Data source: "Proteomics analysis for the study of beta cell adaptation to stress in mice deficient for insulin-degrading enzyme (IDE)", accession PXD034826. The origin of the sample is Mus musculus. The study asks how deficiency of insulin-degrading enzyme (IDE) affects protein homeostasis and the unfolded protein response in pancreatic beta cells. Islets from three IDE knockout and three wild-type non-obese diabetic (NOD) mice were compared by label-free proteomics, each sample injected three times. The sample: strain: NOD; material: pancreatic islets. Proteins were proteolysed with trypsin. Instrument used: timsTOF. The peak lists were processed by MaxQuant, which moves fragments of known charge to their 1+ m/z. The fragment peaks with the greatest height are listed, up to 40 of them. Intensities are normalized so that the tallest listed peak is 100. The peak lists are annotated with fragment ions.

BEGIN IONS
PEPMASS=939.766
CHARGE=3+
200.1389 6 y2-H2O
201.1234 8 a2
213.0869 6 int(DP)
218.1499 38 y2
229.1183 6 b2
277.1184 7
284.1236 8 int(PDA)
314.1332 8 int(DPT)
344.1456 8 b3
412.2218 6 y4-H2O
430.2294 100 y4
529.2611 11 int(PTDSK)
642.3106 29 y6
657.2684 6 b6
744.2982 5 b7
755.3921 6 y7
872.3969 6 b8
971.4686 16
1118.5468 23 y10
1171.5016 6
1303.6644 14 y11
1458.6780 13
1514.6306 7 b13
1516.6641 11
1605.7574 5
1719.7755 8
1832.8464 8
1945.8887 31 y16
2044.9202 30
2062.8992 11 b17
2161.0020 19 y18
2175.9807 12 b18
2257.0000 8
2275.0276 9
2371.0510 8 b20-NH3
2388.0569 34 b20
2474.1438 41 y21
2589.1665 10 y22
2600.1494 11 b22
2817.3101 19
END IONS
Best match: IDDPTDSKPEDWDK(+57.02)PEHIPDPDAK - likely